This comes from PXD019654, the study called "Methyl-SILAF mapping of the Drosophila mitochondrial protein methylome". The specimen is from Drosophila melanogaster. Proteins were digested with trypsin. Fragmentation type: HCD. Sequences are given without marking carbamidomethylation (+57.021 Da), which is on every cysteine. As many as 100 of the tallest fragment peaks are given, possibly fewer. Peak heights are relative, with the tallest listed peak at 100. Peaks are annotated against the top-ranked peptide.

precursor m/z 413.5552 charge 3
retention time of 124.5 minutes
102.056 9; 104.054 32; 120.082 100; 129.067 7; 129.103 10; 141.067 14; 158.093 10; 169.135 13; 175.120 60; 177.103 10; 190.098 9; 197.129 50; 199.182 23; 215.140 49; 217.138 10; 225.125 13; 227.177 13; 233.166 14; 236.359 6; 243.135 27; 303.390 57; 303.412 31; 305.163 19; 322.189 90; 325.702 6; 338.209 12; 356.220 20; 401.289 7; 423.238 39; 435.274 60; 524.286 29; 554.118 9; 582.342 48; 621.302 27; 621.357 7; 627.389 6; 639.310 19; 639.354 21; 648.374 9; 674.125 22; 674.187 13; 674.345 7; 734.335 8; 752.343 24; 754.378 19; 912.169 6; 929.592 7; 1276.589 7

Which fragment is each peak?
- a(1), 102.06
- immonium M, 104.05
- immonium F, 120.08
- y(1)-NH3, 158.09
- y(1), 175.12
- int LL-CO, 199.18
- a(2), 215.14
- b(2)-H2O, 225.13
- int LL, 227.18
- b(2), 243.14
- y(2)-NH3, 305.16
- y(2), 322.19
- b(3)-H2O, 338.21
- b(3), 356.22
- y(3), 423.24
- y(4), 524.29
- y(5)-H2O, 621.30
- y(5), 639.31
- y(6)-H2O, 752.34

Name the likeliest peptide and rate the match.
ELLLMDTTFR
Confidence: 99%

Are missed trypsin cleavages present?
None were missed.